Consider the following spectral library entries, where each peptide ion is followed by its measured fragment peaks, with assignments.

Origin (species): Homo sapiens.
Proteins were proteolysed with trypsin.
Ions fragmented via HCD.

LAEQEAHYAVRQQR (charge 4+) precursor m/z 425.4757
<peaks>
110.072 , 0.10 <Imm-H>;
129.067 , 0.10;
155.083 , 0.08;
157.135 , 0.27 <a2>;
173.094 , 0.26 <internal AE-28>;
175.120 , 0.08 <y1>;
185.130 , 0.12 <b2>;
201.089 , 0.16 <internal AE>;
240.100 , 0.17 <internal EQ-18>;
258.110 , 0.06 <internal EQ>;
353.196 , 0.12 <y8^3>;
369.142 , 0.05;
376.875 , 0.09 <y9^3>;
379.228 , 0.17 <y6^2>;
413.885 , 0.07;
450.896 , 0.05;
456.573 , 0.34;
456.903 , 0.68;
460.760 , 0.47 <y7^2>;
462.576 , 0.07 <y11^3>;
493.585 , 0.06;
493.912 , 0.36;
499.587 , 0.87;
505.593 , 0.08 <y12^3>;
517.263 , 0.11;
520.779 , 0.06 <y8-17^2>;
529.284 , 0.69;
529.605 , 0.23;
556.298 , 0.06 <y9-17^2>;
564.809 , 0.76 <y9^2>;
620.324 , 0.08 <y10-18^2>;
620.824 , 0.12 <y10-17^2>;
629.331 , 1.00 <y10^2>;
676.338 , 0.06;
684.358 , 0.06 <y11-18^2>;
684.849 , 0.32 <y11-17^2>;
693.361 , 0.80 <y11^2>;
748.873 , 0.07 <y12-18^2>;
757.886 , 0.09 <y12^2>;
903.486 , 0.07 <y7-17>
</peaks>
Est. probability: 0.99

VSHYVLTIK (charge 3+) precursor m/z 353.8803
<peaks>
110.072 , 0.22 <Imm-H>;
120.082 , 0.27;
129.103 , 0.51 <y1-18>;
130.087 , 0.41 <y1-17>;
136.076 , 0.27 <Imm-Y>;
147.114 , 0.70 <y1>;
157.134 , 0.52;
173.130 , 0.11;
185.130 , 0.18;
187.145 , 0.14 <internal LT-28>;
195.089 , 0.10;
197.104 , 0.11 <internal SH-28>;
199.182 , 0.19;
208.073 , 0.15;
215.141 , 0.10 <internal LT>;
225.100 , 1.00 <internal SH>;
233.166 , 0.15;
260.198 , 0.25 <y2>;
261.158 , 0.18;
279.657 , 0.13;
285.011 , 0.16;
294.183 , 0.20;
324.169 , 0.12 <b3>;
330.922 , 0.45;
361.247 , 0.43 <y3>;
388.164 , 0.26 <internal SHY>;
408.227 , 0.15;
410.280 , 0.12;
446.264 , 0.12;
459.236 , 0.18 <a4>;
474.333 , 0.38 <y4>;
480.783 , 0.35 <y8^2>;
487.233 , 0.29 <b4>;
521.312 , 0.61;
573.403 , 0.20 <y5>;
586.299 , 0.25 <b5>;
593.353 , 0.16;
600.316 , 0.12;
683.355 , 0.10;
736.464 , 0.76 <y6>
</peaks>
Est. probability: 0.99

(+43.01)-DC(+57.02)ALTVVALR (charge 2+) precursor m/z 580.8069
<peaks>
171.149 , 0.09;
175.119 , 0.15 <y1>;
185.055 , 0.06;
185.165 , 0.21;
201.123 , 0.07 <internal TV>;
213.159 , 0.13;
228.061 , 0.26;
229.093 , 0.06;
232.074 , 0.06 <internal C(+57.02)A>;
256.093 , 0.06;
260.104 , 0.08;
271.103 , 0.08;
276.064 , 0.07;
281.086 , 0.06;
288.202 , 0.08 <y2>;
298.113 , 0.18;
299.097 , 0.45;
314.171 , 0.07;
319.070 , 0.29 <b2>;
347.102 , 0.07;
359.239 , 0.15 <y3>;
390.107 , 0.35 <b3>;
404.196 , 0.07;
458.308 , 0.24 <y4>;
461.216 , 0.14;
503.190 , 0.07 <b4>;
526.362 , 0.19;
557.378 , 0.28 <y5>;
586.228 , 0.10 <b5-18>;
621.246 , 0.16;
658.424 , 1.00 <y6>;
753.493 , 0.11 <y7-18>;
771.507 , 0.63 <y7>;
794.294 , 0.06;
811.314 , 0.08;
842.545 , 0.39 <y8>;
882.541 , 0.06;
912.368 , 0.09;
983.396 , 0.06;
1070.433 , 0.08
</peaks>
Est. probability: 0.99

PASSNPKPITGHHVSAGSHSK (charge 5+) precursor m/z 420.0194
<peaks>
110.072 , 1.00 <Imm-H>;
129.102 , 0.88 <y1-18>;
131.082 , 0.12;
141.102 , 0.27 <a2>;
158.092 , 0.10;
169.097 , 0.20 <b2>;
175.119 , 0.57;
183.149 , 0.43 <internal PI-28>;
199.052 , 0.26;
211.144 , 0.10 <internal PI>;
225.098 , 0.10 <internal SH>;
226.155 , 0.56 <internal PK>;
228.098 , 0.17;
229.129 , 0.28;
234.145 , 0.19 <y2>;
303.823 , 0.18 <y9^3>;
322.169 , 0.12;
333.166 , 0.13 <b7-17^2>;
385.183 , 0.14;
390.209 , 0.18 <b8^2>;
402.209 , 0.31;
403.193 , 0.48;
422.166 , 0.11;
440.176 , 0.11 <b5-17>;
442.229 , 0.11 <b13^3>;
455.230 , 0.14 <y9^2>;
457.204 , 0.21 <b5>;
472.244 , 0.20 <y14^3>;
506.272 , 0.13 <internal PITGH>;
515.257 , 0.16 <y5>;
586.293 , 0.12 <y6>;
593.789 , 0.11 <y12-18^2>;
602.794 , 0.39 <y12^2>;
614.318 , 0.12 <y18^3>;
643.330 , 0.17 <y19^3>;
659.336 , 0.17 <y13^2>;
673.326 , 0.53 <y7>;
707.862 , 0.35 <y14^2>;
772.394 , 0.27 <y8>;
909.453 , 0.20 <y9>
</peaks>
Est. probability: 0.99